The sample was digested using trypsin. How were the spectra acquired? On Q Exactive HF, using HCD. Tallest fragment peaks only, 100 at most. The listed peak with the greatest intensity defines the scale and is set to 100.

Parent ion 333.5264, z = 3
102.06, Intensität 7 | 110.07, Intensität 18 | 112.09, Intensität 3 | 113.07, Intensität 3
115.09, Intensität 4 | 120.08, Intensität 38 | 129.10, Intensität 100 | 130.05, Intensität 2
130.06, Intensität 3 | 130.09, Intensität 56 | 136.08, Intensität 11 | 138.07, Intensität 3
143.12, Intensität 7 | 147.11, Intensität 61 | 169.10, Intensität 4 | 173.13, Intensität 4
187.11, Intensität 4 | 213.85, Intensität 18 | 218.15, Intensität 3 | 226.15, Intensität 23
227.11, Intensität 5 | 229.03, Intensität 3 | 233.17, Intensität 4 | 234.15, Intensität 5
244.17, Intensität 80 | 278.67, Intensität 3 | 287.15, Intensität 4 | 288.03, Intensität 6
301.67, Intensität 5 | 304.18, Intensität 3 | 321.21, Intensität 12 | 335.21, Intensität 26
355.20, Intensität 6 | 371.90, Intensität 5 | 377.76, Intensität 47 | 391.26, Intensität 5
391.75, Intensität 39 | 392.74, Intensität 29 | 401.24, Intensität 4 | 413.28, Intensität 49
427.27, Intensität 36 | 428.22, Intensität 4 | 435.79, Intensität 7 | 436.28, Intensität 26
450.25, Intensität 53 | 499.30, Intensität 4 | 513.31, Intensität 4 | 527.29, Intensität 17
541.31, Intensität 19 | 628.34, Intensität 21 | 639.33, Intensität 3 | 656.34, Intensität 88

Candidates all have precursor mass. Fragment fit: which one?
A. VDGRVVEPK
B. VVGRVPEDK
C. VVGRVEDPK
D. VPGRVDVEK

VDGRVVEPK, listed as A.

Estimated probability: 0.99
Peak annotations: 102.06 [imm. E] | 112.09 [imm. R-NH3] | 129.10 [y1-H2O] | 130.09 [y1-NH3] | 147.11 [y1] | 187.11 [y3^2+] | 226.15 [y2-H2O] | 244.17 [y2] | 355.20 [y3-H2O] | 392.74 [y7^2+] | 428.22 [b4] | 450.25 [y8^2+] | 499.30 [a5] | 527.29 [b5]